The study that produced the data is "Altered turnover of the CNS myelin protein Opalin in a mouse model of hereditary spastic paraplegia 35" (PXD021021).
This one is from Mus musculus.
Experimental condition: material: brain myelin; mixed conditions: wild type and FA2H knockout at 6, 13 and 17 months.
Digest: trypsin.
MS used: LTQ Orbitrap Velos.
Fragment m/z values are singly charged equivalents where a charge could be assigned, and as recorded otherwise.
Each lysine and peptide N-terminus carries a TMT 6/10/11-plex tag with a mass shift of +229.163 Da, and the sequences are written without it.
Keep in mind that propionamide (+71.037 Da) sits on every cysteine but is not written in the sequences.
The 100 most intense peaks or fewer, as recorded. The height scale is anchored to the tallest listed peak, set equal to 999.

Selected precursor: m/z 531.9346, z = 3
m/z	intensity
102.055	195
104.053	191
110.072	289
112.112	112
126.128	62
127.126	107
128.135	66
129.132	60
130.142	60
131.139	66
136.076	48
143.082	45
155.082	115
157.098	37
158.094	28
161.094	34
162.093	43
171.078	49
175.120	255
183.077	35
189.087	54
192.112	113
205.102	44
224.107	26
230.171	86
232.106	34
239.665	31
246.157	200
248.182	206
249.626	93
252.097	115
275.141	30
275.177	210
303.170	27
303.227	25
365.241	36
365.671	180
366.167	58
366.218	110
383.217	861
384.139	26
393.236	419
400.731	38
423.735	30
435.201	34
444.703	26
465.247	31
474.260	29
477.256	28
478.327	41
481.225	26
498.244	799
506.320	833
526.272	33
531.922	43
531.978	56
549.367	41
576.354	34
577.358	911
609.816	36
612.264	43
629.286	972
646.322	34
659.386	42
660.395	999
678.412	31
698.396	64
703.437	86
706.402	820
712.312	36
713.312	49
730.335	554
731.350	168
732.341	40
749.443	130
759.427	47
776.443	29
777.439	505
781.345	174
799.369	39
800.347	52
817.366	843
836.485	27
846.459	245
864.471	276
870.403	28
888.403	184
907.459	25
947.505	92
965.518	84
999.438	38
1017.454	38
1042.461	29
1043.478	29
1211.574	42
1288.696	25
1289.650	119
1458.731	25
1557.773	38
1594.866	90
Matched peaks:
175.120: y1 +R
246.157: y2 +A
383.217: y3 +H
192.112: y3^2
498.244: y4 +D
249.626: y4^2
629.286: y5 +M
730.335: y6 +T
365.671: y6^2
817.366: y7 +S
888.403: y8 +A
444.703: y8^2
1017.454: y9 +T(fo)
393.236: b1 +Y
506.320: b2 +L
577.358: b3 +A
706.402: b4 +T(fo)
777.439: b5 +A
864.471: b6 +S
965.518: b7 +T
158.094: y1-NH3
612.264: y5-NH3
713.312: y6-NH3
800.347: y7-NH3
999.438: y9-H2O
759.427: b5-H2O
846.459: b6-H2O
947.505: b7-H2O
365.241: a1
478.327: a2
549.367: a3
749.443: a5
161.094: internal ST-CO
171.078: internal ST-H2O
189.087: internal ST
104.053: immonium M
110.072: immonium H
136.076: immonium Y
230.171: cleaved tag
126.128: reporter
127.126: reporter
128.135: reporter
129.132: reporter
130.142: reporter
131.139: reporter
First choice: YLAT(fo)ASTMDHAR (highly likely)
Theoretical neutral mass: 1592.7820 Da; Error: -0.0 ppm; From protein: Myelin basic protein (Mbp, P04370); Location: 146-157; Stretches of unproven order: none